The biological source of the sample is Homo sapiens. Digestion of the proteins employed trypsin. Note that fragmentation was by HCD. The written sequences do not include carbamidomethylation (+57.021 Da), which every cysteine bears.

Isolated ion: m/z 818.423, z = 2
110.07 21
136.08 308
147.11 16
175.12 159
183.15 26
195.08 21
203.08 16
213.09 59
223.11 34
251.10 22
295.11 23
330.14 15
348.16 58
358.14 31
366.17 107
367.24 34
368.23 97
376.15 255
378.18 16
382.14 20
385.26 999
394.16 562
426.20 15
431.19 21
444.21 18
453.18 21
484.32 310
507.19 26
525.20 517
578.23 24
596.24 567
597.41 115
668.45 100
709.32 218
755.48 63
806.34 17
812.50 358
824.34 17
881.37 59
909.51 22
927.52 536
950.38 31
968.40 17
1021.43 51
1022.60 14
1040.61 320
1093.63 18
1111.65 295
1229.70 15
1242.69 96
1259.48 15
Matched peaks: {"175.12": "y1", "385.26": "y3", "484.32": "y4", "597.41": "y5", "668.45": "y6", "755.48": "y7", "812.50": "y8", "927.52": "y9", "1040.61": "y10", "1111.65": "y11", "1242.69": "y12", "394.16": "b3", "525.20": "b4", "596.24": "b5", "709.32": "b6", "824.34": "b7", "881.37": "b8", "968.40": "b9", "367.24": "y3-H2O", "368.23": "y3-NH3", "909.51": "y9-H2O", "1022.60": "y10-H2O", "1093.63": "y11-H2O", "213.09": "b2-H2O", "376.15": "b3-H2O", "507.19": "b4-H2O", "578.23": "b5-H2O", "806.34": "b7-H2O", "1021.43": "b10-H2O", "366.17": "a3", "203.08": "int. MA", "223.11": "int. SY-CO", "251.10": "int. SY", "295.11": "int. YM", "382.14": "int. SYM", "431.19": "int. MAID", "453.18": "int. SYMA", "136.08": "immonium Y"}
What it could be:
* (ac)-TSYMAIDGSALVPLR, high
PTMs: acetylation on the N-terminus
Molecular formula: C72H118N18O23S
Calculated mass: 1634.8338 Da
Cleavages seen: 11 of 14
Residues the ladder does not order: T1-Y3, P13-L14